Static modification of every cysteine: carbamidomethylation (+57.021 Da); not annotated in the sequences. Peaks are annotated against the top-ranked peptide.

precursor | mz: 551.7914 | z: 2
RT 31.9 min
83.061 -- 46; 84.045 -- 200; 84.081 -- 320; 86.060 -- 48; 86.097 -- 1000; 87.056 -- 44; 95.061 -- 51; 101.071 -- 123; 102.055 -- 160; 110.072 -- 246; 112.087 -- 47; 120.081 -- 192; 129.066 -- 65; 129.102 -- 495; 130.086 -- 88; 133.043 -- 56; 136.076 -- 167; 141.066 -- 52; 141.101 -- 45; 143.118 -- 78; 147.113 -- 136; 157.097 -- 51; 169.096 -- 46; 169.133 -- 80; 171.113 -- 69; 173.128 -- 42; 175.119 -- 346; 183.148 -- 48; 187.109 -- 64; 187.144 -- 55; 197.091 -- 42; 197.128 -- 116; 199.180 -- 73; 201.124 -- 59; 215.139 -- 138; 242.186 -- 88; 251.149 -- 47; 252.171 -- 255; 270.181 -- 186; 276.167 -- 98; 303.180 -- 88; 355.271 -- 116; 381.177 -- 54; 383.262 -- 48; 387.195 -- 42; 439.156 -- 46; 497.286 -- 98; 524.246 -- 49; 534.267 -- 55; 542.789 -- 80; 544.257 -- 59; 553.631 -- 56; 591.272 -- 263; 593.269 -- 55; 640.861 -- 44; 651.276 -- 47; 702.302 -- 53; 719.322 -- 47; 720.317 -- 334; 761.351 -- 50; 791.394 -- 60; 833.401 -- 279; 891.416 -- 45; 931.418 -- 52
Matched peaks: 175.119 = y1 +R, 276.167 = y2 +T, 591.272 = y5 +GEE, 720.317 = y6 +E, 833.401 = y7 +L, 270.181 = b2 +K[Formyl]L, 383.262 = b3 +L, 387.195 = y3-H2O, 702.302 = y6-H2O, 252.171 = b2-H2O, 129.102 = a1, 242.186 = a2, 355.271 = a3, 542.789 = precursor-H2O 2+, 84.045 = E-H2O immonium, 86.097 = L/I immonium, 102.055 = E immonium, 112.087 = R-NH3 immonium
Leading candidate: K[Formyl]LLEGEETR
P(correct): 0.25
Alternatives: [Formyl]-KLLEGEETR, probability 0.20

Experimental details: Organisms in this study: Homo sapiens and Mus musculus. Sample conditions: strain: hiPSC-derived induced neurons; material: induced neurons; time: 3 weeks; extract: postsynaptic density fraction. Enzyme: trypsin. Peptides were fragmented with HCD and the spectra were recorded on Q Exactive.